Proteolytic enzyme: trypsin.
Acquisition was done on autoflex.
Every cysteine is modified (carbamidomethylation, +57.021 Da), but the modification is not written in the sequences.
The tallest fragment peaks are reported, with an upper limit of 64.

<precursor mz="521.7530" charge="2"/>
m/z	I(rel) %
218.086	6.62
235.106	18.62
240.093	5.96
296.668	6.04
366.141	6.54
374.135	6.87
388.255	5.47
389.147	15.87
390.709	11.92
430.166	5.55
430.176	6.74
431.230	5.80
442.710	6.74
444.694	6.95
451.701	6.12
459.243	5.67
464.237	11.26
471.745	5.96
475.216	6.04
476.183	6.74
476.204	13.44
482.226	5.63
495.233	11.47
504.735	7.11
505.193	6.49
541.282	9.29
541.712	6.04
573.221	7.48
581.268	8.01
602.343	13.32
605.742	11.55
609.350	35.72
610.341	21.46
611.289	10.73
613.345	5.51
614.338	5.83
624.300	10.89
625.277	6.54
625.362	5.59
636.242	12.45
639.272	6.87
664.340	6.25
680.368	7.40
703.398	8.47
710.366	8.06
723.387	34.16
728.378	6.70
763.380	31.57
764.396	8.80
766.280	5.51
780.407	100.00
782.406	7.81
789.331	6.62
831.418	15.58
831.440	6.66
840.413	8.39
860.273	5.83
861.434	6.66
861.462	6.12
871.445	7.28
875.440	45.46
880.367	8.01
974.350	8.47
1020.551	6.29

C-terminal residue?
R = arginine.

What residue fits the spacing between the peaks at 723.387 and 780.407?
The observed gap, 57.020, agrees with the residue mass of glycine (G), 57.021.

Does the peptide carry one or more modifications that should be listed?
No, there is none to report.

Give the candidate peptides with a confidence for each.
DFGNSPLHR - near certain, 98%

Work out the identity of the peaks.
235.106: a2 | 296.668: y5-NH3++ | 390.709: y7++ | 464.237: y8++ | 609.350: y5 | 723.387: y6 | 763.380: y7-NH3 | 780.407: y7

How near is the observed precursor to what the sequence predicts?
The theoretical m/z is 521.7569, which gives an error of -7.4 ppm.